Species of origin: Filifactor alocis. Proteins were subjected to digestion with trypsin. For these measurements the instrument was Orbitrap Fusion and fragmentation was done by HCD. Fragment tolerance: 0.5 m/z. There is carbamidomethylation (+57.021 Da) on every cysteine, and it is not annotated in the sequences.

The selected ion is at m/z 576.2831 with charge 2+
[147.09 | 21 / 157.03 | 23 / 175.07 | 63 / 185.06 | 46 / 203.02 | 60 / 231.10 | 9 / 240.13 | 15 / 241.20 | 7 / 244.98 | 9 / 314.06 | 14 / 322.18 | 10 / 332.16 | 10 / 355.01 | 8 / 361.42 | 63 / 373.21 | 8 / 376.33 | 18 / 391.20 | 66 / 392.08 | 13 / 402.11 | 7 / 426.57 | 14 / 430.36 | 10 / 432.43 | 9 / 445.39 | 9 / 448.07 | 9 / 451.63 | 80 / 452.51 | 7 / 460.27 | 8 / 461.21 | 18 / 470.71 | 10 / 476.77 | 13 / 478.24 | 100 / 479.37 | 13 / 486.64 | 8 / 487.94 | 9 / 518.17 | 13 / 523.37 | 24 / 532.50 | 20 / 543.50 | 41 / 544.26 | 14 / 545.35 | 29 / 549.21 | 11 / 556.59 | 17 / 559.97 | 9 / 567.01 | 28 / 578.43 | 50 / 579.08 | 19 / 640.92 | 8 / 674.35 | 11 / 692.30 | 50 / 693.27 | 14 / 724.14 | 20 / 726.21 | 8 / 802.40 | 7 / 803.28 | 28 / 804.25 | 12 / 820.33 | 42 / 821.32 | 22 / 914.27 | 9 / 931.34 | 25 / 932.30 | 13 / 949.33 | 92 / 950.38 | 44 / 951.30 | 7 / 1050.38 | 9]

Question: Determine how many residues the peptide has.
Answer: 10 residues.

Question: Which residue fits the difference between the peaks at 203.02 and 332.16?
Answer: Spacing 129.14 -> glutamate (E), residue mass 129.04.

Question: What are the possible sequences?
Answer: TTEQDVSPFK
Est. probability: 99%
Lower-ranked matches: n/a

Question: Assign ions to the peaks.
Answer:
y1 147.09
y3 391.20
y4 478.24
y6 692.30
y7 820.33
y8 949.33
y9 1050.38
b2 203.02
b3 332.16
y3-H2O 373.21
y4-NH3 461.21
y7-H2O 802.40
b2-H2O 185.06
b3-H2O 314.06
a2 175.07
b4 or y4-H2O 460.27
b6 or y6-H2O 674.35
y3+i 392.08
y4+i 479.37
y6+i 693.27
y7+i 821.32
y8+i 950.38

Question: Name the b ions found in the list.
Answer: b2 and b3.

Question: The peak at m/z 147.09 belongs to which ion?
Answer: The ion observed at m/z 147.09 is y1. It represents the last residue (K), charge 1+.

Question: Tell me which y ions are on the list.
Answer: y1, y3, y4, y6, y7, y8 and y9.